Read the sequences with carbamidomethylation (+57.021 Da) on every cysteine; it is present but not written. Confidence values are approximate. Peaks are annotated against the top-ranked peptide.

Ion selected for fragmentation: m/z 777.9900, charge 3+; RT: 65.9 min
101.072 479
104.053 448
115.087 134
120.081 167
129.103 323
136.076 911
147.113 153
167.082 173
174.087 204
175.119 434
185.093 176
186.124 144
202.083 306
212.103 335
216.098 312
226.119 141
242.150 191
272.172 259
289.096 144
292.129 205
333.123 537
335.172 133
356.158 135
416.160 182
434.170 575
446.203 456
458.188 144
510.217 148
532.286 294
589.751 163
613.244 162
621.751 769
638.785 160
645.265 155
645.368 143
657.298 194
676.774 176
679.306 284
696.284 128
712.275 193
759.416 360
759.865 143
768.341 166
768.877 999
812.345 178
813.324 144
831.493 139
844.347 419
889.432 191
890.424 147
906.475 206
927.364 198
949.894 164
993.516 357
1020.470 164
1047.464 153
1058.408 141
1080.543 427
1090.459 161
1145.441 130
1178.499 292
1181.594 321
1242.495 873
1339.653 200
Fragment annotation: y1 +R 175.119, y4 +M(ox)MG 510.217, y6 +SD 712.275, y7 +T 813.324, y8 +N 927.364, y9 +M 1058.408, y10 +S 1145.441, y11 +P 1242.495, y11++ 621.751, y15++ 844.347, y17++ +PN 949.894, b2 +NS 202.083, b3 +M 333.123, b4 +T 434.170, b6 +PN 645.265, b10 1090.459, y11-CH4SO 1178.499, y11-CH4SO++ 589.751, y12-H2O++ 676.774, y15-CH4SO++ 812.345, b4-H2O 416.160, a2 174.087, int(PS-H2O) 167.082, int(PS) 185.093, int(PN) 212.103, int(NT) 216.098, int(QP) 226.119, int(YQ) 292.129, int(PGYQ) 446.203, int(PNPGYQ) 657.298, immonium Q 101.072, immonium M 104.053, immonium Y 136.076
Putative peptide: NSMTPNPGYQPSMNTSDM(ox)MGR
Posterior probability: 0.60
Alternative assignments: NSMTPNPGYQPSMNTSDMM(ox)GR (0.35)
The site of the modification is ambiguous.
Protein: AT-rich interactive domain-containing protein 1A (ARID1A, O14497) | Measured neutral mass: 2330.948 Da

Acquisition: Origin (species): Homo sapiens. Protease used: trypsin. Fragmented using HCD.